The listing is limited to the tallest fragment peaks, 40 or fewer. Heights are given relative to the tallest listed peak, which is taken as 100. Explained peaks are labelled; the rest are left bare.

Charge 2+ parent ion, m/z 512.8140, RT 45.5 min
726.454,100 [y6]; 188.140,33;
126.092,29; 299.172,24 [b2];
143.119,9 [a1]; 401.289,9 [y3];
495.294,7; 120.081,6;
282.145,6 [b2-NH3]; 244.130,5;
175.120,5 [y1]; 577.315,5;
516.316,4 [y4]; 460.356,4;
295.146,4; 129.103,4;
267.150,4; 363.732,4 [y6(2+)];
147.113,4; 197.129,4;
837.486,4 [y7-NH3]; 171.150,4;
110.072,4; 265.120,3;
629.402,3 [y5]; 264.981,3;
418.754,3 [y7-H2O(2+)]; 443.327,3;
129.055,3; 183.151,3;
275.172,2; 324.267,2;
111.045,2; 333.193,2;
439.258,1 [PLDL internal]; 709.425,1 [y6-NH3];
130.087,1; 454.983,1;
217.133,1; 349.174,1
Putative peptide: (+42.01)-KQPLDLIR
Confidence in the match: high
Not ruled out: K(+42.01)QPLDLIR - very low
Positional isomers that this scan does not fully resolve.
Molecular formula: C46H81N13O13
Calculated monoisotopic mass: 1023.6077 Da
Explained intensity: 55%
Bond coverage: 5 of 7
Protein's organism: Homo sapiens
Order not shown by the fragments: K1-Q2

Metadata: The biological source of the sample is Homo sapiens. Proteins were subjected to digestion with trypsin. Precursors were fragmented using HCD.